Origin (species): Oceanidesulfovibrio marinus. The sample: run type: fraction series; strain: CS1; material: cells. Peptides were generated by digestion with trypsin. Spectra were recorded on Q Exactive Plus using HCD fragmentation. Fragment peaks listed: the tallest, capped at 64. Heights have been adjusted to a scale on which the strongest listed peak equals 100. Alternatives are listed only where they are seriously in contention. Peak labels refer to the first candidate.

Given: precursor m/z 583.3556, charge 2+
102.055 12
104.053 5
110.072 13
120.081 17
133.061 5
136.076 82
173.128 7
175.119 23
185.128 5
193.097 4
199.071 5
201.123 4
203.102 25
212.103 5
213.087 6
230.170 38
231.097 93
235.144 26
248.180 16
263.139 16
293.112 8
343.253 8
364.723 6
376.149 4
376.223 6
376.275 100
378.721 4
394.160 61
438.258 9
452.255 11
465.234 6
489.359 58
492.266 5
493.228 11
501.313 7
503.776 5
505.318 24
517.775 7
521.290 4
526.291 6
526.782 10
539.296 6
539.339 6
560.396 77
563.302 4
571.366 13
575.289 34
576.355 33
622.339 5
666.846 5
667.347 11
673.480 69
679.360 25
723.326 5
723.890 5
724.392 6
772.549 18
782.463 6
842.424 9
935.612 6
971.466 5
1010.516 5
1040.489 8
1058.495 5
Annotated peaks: y1 (376.28) | b2 (231.10) | immonium Y (136.08) | y3 (560.40) | y4 (673.48) | b3 (394.16) | y2 (489.36) | intact tag (230.17) | int(YV-CO) (235.14) | a2 (203.10) | y5 (772.55) | int(YV) (263.14) | immonium E (102.06) | b4 (493.23) | int(EY) (293.11) | a4 (465.23) | y6 (935.61) | int(YVL) (376.22) | b2-H2O (213.09) | int(LA) (185.13) | b3-H2O (376.15)
ID: TEYVLAIK(+229.16)
Certainty: near certain
Lower-ranked matches: none
Modified residues: a TMT 6/10/11-plex tag on K8
Calculated monoisotopic mass: 1164.6957 Da
Precursor error: +0.8 ppm
Bond coverage: 6 of 7
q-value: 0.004
Neutral mass: 1164.697 Da
Order taken from the database: T1-E2